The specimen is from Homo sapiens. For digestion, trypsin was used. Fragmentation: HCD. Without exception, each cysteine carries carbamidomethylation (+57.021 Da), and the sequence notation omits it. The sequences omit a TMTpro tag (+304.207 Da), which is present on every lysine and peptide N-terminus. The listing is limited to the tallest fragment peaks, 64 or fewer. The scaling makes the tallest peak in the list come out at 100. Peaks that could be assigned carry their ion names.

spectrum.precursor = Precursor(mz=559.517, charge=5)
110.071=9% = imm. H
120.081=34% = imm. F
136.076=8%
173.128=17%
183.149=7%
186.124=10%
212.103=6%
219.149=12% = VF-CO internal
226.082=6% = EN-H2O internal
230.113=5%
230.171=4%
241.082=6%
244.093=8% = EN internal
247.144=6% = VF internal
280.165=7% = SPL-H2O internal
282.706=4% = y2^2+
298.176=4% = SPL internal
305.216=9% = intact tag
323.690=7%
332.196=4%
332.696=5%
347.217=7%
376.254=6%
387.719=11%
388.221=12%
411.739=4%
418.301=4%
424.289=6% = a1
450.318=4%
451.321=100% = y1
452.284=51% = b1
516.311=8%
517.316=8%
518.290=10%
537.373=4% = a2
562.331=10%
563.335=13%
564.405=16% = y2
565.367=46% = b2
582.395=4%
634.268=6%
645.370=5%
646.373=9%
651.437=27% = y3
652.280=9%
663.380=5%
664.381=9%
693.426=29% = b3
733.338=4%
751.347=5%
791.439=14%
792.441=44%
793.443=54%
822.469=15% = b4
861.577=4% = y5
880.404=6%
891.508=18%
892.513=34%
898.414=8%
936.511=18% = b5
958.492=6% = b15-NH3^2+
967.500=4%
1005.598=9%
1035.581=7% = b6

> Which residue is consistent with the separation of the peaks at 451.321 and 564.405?
The residue matching the gap of 113.084 is leucine or isoleucine (L/I), residue mass 113.084.

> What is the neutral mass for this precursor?
2792.549 Da [(m/z − 1.00728) × 5].

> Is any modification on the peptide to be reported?
None.

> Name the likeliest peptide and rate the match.
FIQENVFVAANHNGSPLSIK
Probability correct: 0.99